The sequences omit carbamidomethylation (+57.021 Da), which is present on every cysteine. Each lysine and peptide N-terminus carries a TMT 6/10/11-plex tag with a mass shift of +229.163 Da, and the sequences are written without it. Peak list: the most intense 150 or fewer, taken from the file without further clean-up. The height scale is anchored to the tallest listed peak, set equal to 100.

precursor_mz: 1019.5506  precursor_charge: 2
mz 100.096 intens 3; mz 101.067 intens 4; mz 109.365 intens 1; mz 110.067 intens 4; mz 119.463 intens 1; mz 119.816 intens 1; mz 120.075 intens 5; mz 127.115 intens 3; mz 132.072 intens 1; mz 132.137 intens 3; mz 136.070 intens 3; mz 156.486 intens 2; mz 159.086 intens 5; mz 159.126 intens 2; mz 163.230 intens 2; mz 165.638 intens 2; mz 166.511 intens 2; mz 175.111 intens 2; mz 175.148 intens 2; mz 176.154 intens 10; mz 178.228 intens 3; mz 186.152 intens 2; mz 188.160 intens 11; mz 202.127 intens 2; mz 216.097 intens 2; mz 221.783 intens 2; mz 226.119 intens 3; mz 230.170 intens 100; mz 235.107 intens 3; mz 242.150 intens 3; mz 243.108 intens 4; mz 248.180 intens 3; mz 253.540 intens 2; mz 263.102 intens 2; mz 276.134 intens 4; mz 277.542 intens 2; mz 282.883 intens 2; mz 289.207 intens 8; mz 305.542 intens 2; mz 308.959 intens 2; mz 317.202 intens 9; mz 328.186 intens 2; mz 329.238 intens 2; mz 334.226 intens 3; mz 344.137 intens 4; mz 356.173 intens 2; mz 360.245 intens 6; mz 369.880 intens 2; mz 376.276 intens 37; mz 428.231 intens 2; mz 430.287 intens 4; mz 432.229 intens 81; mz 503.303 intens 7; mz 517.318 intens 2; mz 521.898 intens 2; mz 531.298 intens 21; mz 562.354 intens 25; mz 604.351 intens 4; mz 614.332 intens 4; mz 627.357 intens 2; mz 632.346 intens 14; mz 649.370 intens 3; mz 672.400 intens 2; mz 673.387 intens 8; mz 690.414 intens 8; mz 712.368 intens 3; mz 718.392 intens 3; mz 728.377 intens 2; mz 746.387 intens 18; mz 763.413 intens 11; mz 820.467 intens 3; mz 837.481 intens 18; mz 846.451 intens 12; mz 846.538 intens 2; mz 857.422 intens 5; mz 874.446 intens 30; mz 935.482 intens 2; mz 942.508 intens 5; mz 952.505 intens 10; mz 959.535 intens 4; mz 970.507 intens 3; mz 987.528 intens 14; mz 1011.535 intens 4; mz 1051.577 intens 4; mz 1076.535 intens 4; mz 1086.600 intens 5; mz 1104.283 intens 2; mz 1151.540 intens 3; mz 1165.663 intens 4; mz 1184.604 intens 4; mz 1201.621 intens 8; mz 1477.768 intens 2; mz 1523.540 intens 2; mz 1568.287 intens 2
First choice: SDVTNQLVDFQWK, secure
PTMs: only the fixed ones
Elemental formula: C87[13C]8H146N20[15N]2O27
Monoisotopic mass: 2037.0937 Da
Error: -3.5 ppm
Explained intensity: 74%
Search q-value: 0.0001
Protein match: COMM domain-containing protein 6 (COMMD6, Q7Z4G1)
Protein positions: 13-25
Organism: Homo sapiens
Ions assigned:
y1 376.276
y2 562.354
y3 690.414
y4 837.481
y5 952.505
y6 1051.577
b1 317.202
b2 432.229
b3 531.298
b4 632.346
b5 746.387
b6 874.446
b7 987.528
b8 1086.600
b9 1201.621
y3-H2O 672.400
y3-NH3 673.387
y5-NH3 935.482
b4-H2O 614.332
b5-H2O 728.377
b6-NH3 857.422
b7-NH3 970.507
b9-NH3 1184.604
a1 289.207
a3 503.303
a4 604.351
a5 718.392
a6 846.451
a7 959.535
internal-TN 216.097
internal-DF-CO 235.107
internal-QL 242.150
internal-NQ 243.108
internal-DF 263.102
internal-FQ 276.134
internal-LVD 328.186
tag ion 230.170

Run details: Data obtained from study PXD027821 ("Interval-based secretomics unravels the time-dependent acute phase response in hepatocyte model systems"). This sample is of Homo sapiens origin. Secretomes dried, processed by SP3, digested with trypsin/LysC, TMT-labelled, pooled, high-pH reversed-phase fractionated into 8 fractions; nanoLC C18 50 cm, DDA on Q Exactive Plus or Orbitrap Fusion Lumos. Conditions of this sample: material: secretome (cell culture supernatant). Protease: trypsin.